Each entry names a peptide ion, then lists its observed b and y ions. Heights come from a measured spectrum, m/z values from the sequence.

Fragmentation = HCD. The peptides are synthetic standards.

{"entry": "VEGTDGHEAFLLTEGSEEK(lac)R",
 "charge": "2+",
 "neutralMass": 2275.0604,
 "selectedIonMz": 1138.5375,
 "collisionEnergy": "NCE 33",
 "peak_list": [[175.119,46,"y1+"],[229.118,20,"b2+"],[375.235,56,"y2+"],[696.295,52,"b7+"],[777.374,69,"y6+"],[825.337,67,"b8+"],[896.374,47,"b9+"],[906.416,25,"y7+"],[1007.464,98,"y8+"],[1024.482,15,"y18++"],[1043.443,43,"b10+"],[1120.548,92,"y9+"],[1233.632,93,"y10+"],[1269.611,21,"b12+"],[1380.701,76,"y11+"],[1451.738,82,"y12+"],[1580.780,100,"y13+"]]}

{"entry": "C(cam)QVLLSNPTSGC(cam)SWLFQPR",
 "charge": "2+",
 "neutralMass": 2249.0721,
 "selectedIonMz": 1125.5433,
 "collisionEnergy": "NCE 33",
 "peak_list": [[175.119,6,"y1+"],[272.172,27,"y2+"],[289.096,60,"b2+"],[388.165,76,"b3+"],[400.230,10,"y3+"],[501.249,25,"b4+"],[547.299,12,"y4+"],[614.333,4,"b5+"],[660.383,11,"y5+"],[701.365,2,"b6+"],[718.343,4,"y12++"],[846.462,5,"y6+"],[933.494,7,"y7+"],[1093.525,6,"y8+"],[1150.546,19,"y9+"],[1237.578,15,"y10+"],[1338.626,7,"y11+"],[1435.679,100,"y12+"],[1549.722,26,"y13+"],[1636.754,43,"y14+"],[1749.838,19,"y15+"],[1862.922,10,"y16+"],[1961.990,3,"y17+"]]}

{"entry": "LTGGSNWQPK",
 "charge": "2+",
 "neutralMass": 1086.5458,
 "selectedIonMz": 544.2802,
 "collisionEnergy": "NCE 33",
 "peak_list": [[147.113,5,"y1+"],[215.139,26,"b2+"],[244.166,40,"y2+"],[272.160,1,"b3+"],[329.182,1,"b4+"],[372.224,8,"y3+"],[380.193,1,"y6++"],[437.214,1,"y8++"],[487.738,3,"y9++"],[558.303,8,"y4+"],[672.346,8,"y5+"],[716.336,1,"b7+"],[759.378,9,"y6+"],[816.400,16,"y7+"],[844.395,1,"b8+"],[873.421,100,"y8+"],[974.469,42,"y9+"]]}

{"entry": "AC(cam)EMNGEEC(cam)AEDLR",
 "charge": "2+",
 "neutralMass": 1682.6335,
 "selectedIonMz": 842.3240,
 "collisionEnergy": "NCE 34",
 "peak_list": [[175.119,54,"y1+"],[232.075,54,"b2+"],[288.203,100,"y2+"],[361.118,49,"b3+"],[403.230,14,"y3+"],[532.273,8,"y4+"],[603.310,16,"y5+"],[763.340,26,"y6+"],[892.383,41,"y7+"],[1021.425,18,"y8+"],[1078.447,62,"y9+"],[1192.490,55,"y10+"],[1323.530,34,"y11+"],[1452.573,27,"y12+"]]}

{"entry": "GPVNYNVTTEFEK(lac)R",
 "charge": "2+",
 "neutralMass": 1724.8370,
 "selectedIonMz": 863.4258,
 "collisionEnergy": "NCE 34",
 "peak_list": [[155.081,63,"b2+"],[175.119,45,"y1+"],[254.150,20,"b3+"],[368.193,17,"b4+"],[375.235,31,"y2+"],[504.278,8,"y3+"],[531.256,11,"b5+"],[645.299,5,"b6+"],[651.346,24,"y4+"],[744.367,4,"b7+"],[780.389,14,"y5+"],[881.436,32,"y6+"],[946.463,3,"b9+"],[982.484,100,"y7+"],[1081.552,55,"y8+"],[1195.595,81,"y9+"],[1358.659,44,"y10+"],[1472.702,49,"y11+"],[1571.770,8,"y12+"]]}

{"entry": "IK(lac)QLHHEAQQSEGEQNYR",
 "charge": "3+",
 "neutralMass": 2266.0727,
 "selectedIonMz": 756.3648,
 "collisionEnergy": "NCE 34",
 "peak_list": [[175.119,43,"y1+"],[314.207,41,"b2+"],[338.182,7,"y2+"],[415.238,6,"b6++"],[442.266,28,"b3+"],[452.225,17,"y3+"],[479.759,20,"b7++"],[515.277,22,"b8++"],[555.350,8,"b4+"],[579.307,41,"b9++"],[580.284,25,"y4+"],[643.336,18,"b10++"],[692.409,20,"b5+"],[709.326,14,"y5+"],[751.373,7,"b12++"],[766.348,86,"y6+"],[788.343,23,"y13++"],[829.468,12,"b6+"],[844.405,19,"b14++"],[856.872,33,"y14++"],[895.390,53,"y7+"],[913.414,8,"y15++"],[958.510,19,"b7+"],[977.444,17,"y16++"],[982.422,100,"y8+"],[1029.548,30,"b8+"],[1077.502,22,"y17++"],[1110.481,44,"y9+"],[1157.606,20,"b9+"],[1238.540,18,"y10+"],[1309.577,18,"y11+"],[1438.619,22,"y12+"],[1575.678,11,"y13+"]]}

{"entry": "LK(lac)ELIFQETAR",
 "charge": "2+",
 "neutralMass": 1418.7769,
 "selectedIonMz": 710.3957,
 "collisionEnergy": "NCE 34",
 "peak_list": [[175.119,18,"y1+"],[246.156,3,"y2+"],[314.207,43,"b2+"],[347.204,8,"y3+"],[376.190,1,"y6++"],[443.250,47,"b3+"],[476.246,8,"y4+"],[556.334,11,"b4+"],[604.305,14,"y5+"],[751.373,58,"y6+"],[864.457,45,"y7+"],[977.541,54,"y8+"],[1106.584,100,"y9+"],[1306.700,6,"y10+"]]}

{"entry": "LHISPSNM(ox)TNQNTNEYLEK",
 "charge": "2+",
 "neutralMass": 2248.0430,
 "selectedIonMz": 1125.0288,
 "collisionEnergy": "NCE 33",
 "peak_list": [[147.113,5,"y1+"],[251.150,100,"b2+"],[364.234,61,"b3+"],[389.239,9,"y3+"],[451.266,18,"b4+"],[552.303,13,"y4+"],[795.388,8,"y6+"],[1138.537,6,"y9+"]]}

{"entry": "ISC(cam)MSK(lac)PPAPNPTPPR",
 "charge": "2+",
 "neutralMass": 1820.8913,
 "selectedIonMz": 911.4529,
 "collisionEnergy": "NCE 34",
 "peak_list": [[175.119,6,"y1+"],[201.123,2,"b2+"],[272.172,2,"y2+"],[369.224,8,"y3+"],[473.759,1,"y9++"],[522.285,13,"y10++"],[567.325,5,"y5+"],[778.421,11,"y7+"],[849.458,2,"y8+"],[946.510,13,"y9+"],[1043.563,100,"y10+"],[1243.679,5,"y11+"],[1330.711,7,"y12+"],[1461.752,3,"y13+"]]}

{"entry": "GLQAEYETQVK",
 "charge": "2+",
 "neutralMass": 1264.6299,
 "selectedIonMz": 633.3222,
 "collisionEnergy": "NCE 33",
 "peak_list": [[147.113,24,"y1+"],[171.113,45,"b2+"],[246.181,19,"y2+"],[299.171,44,"b3+"],[370.208,11,"b4+"],[374.240,16,"y3+"],[384.200,3,"y6++"],[475.287,53,"y4+"],[499.251,2,"b5+"],[604.330,39,"y5+"],[767.393,72,"y6+"],[896.436,55,"y7+"],[967.473,100,"y8+"],[1095.532,20,"y9+"]]}